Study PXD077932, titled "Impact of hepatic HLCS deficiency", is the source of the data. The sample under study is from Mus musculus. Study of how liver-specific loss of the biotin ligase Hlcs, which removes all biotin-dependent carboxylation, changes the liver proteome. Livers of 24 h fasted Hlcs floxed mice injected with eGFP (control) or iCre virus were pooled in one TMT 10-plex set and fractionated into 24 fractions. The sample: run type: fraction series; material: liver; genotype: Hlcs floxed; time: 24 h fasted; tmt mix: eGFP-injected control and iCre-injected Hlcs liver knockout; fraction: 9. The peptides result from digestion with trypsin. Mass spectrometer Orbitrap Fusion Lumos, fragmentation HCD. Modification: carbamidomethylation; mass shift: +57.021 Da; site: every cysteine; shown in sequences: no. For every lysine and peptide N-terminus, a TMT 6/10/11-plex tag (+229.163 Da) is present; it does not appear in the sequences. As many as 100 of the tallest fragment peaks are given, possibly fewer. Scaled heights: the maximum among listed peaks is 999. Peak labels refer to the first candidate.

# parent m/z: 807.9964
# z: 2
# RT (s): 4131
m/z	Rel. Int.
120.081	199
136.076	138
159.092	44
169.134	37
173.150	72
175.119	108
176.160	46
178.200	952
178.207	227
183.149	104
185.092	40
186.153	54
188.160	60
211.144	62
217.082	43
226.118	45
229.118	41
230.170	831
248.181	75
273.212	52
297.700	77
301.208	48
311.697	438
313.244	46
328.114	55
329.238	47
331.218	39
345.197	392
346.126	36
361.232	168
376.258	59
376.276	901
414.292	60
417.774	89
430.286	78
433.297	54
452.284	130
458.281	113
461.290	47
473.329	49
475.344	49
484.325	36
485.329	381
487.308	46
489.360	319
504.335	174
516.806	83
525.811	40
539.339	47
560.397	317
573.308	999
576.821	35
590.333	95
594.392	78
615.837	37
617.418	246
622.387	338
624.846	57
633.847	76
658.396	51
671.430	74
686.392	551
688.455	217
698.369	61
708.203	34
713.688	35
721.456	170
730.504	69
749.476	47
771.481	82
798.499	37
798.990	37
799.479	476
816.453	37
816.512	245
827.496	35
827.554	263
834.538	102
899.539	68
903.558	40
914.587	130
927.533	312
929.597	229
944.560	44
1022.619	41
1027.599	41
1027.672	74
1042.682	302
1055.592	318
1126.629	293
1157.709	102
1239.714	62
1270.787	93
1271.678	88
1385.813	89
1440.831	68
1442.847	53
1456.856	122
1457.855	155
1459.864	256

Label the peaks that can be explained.
mz,ion
376.276,y1 +K
489.360,y2 +L
560.397,y3 +A
688.455,y4 +Q
816.512,y5 +Q
929.597,y6 +L
1042.682,y7 +L
1157.709,y8 +D
1270.787,y9 +L
345.197,b1 +D
458.281,b2 +L
573.308,b3 +D
686.392,b4 +L
799.479,b5 +L
927.533,b6 +Q
1055.592,b7 +Q
1126.629,b8 +A
1239.714,b9 +L
671.430,y4-NH3
430.286,a2
658.396,a4
771.481,a5
899.539,a6
1027.599,a7
798.990,parent-H2O++
229.118,LD internal
230.170,whole tag

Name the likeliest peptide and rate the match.
  DLDLLQQALK (99%)
Looks chimeric with: ALAHVLSEESELSPLLQK, 3+, precursor 808.14. Ions: b2 414.292, b3 485.329, y2 504.335, y3 617.418, b4 622.387, b5 721.456, y4 730.504, y5 827.554, b6 834.538, y6 914.587, y7 1027.672